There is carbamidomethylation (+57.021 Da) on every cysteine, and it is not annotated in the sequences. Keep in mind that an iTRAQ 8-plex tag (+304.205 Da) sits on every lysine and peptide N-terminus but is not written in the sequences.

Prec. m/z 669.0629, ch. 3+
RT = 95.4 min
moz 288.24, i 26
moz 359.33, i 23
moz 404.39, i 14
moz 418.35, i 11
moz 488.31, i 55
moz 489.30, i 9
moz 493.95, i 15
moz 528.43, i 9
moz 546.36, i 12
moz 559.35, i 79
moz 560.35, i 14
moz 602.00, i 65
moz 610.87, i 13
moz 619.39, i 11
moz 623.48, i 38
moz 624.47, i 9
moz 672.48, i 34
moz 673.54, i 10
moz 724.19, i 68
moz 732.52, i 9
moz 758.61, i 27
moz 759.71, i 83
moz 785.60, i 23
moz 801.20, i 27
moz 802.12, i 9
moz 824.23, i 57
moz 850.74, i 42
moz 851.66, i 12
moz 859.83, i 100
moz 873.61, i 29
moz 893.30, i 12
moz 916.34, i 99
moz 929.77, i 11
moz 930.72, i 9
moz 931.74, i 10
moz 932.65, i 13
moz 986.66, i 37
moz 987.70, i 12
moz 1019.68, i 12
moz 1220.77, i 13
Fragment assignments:
288.24 → y2
359.33 → y3
418.35 → b1
488.31 → y4
489.30 → y4 isotope
493.95 → b6 2+
528.43 → b2-H2O or b7-H2O 2+
546.36 → b2
559.35 → y5
560.35 → y5 isotope
602.00 → b8-H2O 2+
610.87 → b8 2+
672.48 → y6
673.54 → y6 isotope
724.19 → b10 2+
758.61 → b4
759.71 → b11 2+
785.60 → y7
824.23 → b12 2+
850.74 → b13-H2O 2+
859.83 → b13 2+
873.61 → b5
916.34 → b14 2+
932.65 → y8
986.66 → b6
987.70 → b6 isotope
1019.68 → y9
1220.77 → b8
Best hit: IQVIDISM[+15.9949]ILAEAIR - fairly high
PTMs: oxidation on M8
Elemental formula: C82[13C]7H157N22[15N]O26S
Theoretical neutral mass: 2004.1596 Da
Error: +3.6 ppm
Share of listed intensity explained: 85%
Cleavages seen: 13 of 14
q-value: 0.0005
Precursor neutral mass: 2004.167 Da

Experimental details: The origin of the sample is Rattus rattus. Digestion of the proteins employed trypsin. MS/MS on LTQ Orbitrap Velos, fragmentation by CID. Fragment tolerance: 0.5 m/z.